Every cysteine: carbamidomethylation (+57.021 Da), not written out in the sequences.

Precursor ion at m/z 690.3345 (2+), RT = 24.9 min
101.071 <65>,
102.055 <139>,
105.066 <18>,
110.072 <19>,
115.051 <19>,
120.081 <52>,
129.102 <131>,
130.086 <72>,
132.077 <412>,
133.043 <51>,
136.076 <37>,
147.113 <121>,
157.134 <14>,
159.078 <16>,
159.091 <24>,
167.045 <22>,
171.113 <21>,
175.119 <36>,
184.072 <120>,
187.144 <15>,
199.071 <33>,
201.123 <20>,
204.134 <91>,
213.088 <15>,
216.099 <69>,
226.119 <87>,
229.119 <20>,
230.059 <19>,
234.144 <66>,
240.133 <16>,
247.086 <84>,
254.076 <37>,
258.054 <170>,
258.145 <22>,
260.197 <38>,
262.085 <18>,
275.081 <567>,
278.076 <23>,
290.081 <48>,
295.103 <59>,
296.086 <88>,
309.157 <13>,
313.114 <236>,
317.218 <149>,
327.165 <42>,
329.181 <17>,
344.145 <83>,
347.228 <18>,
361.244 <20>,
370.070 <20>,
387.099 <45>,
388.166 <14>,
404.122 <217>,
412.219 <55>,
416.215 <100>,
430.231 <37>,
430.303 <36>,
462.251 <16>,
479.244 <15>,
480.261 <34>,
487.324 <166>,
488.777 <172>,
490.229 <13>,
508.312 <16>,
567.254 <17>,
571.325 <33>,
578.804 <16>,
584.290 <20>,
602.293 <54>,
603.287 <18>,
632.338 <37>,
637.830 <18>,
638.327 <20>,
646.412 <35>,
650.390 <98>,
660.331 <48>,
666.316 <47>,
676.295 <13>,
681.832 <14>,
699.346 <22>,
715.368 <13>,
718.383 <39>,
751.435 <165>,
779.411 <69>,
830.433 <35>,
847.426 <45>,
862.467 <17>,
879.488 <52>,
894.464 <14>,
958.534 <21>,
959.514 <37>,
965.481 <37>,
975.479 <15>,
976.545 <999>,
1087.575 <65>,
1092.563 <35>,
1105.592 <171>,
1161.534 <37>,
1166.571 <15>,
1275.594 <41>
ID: NCEPQTYGIGLK
Confidence: 0.99
PTMs: only the fixed ones
Theoretical neutral mass: 1378.6551 Da
Precursor error: -0.5 ppm
Share of listed intensity explained: 60%
Bonds covered: 10 of 11
Protein: Electron transfer flavoprotein-ubiquinone oxidoreductase, mitochondrial (ETFDH, Q16134)
Protein positions: 265-276
Measured neutral mass: 1378.654 Da
Order not fixed by the main ion series: N1-C2
Annotation:
  101.071 imm. Q
  102.055 imm. E
  129.102 y1-H2O
  130.086 y1-NH3
  133.043 imm. C(cam)
  136.076 imm. Y
  147.113 y1
  171.113 GI internal
  226.119 PQ internal
  247.086 a2
  258.054 b2-NH3
  260.197 y2
  262.085 CE-CO internal
  275.081 b2
  290.081 CE internal
  309.157 PQT-H2O internal
  317.218 y3
  327.165 PQT internal
  387.099 b3-NH3
  404.122 b3
  430.303 y4
  480.261 y9-NH3 2+
  487.324 y5
  488.777 y9 2+
  490.229 PQTY internal
  650.390 y6
  660.331 PQTYGI internal
  751.435 y7
  862.467 y8-NH3
  879.488 y8
  958.534 y9-H2O
  959.514 y9-NH3
  976.545 y9
  1087.575 y10-H2O
  1105.592 y10

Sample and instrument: The biological material was derived from Homo sapiens. Recorded for this sample: run type: fraction series; strain: Hep3B; material: cells; health: hepatocellular carcinoma; method: Q Exactive, data-dependent LC-MS/MS; fraction: fraction 1. Fragmentation technique: HCD.